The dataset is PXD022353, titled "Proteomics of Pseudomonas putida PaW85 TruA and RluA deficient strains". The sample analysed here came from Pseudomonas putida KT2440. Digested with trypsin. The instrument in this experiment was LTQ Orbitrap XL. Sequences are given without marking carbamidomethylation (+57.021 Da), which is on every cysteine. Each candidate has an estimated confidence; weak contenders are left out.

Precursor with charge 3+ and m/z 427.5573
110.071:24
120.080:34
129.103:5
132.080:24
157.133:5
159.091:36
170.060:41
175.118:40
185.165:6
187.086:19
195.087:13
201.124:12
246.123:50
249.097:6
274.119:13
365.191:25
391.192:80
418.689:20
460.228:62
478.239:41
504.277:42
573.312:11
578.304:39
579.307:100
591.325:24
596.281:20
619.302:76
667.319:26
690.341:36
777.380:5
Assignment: HGPVSLADISER
Conf.: 99%
Other candidates: none close
Elemental formula: C54H89N17O19; Calculated mass: 1279.6521 Da; Error: -1.6 ppm; Bond coverage: 7 of 11; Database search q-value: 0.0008; Protein: DNA-binding transcriptional dual regulator 2Fe-2S cluster IscR (iscR, Q88PK9); Residues: 23-34; Protein's organism: Pseudomonas putida; Order not fixed by the main ion series: H1-G2, P3-S5, S10-E11
Matched peaks: Imm-H at 110.071; y1 at 175.118; b2 at 195.087; internal-SL at 201.124; y3 at 391.192; b5-H2O at 460.228; b5 at 478.239; y4 at 504.277; b6-H2O at 573.312; b6 at 591.325; y5 at 619.302; y6 at 690.341; b8 at 777.380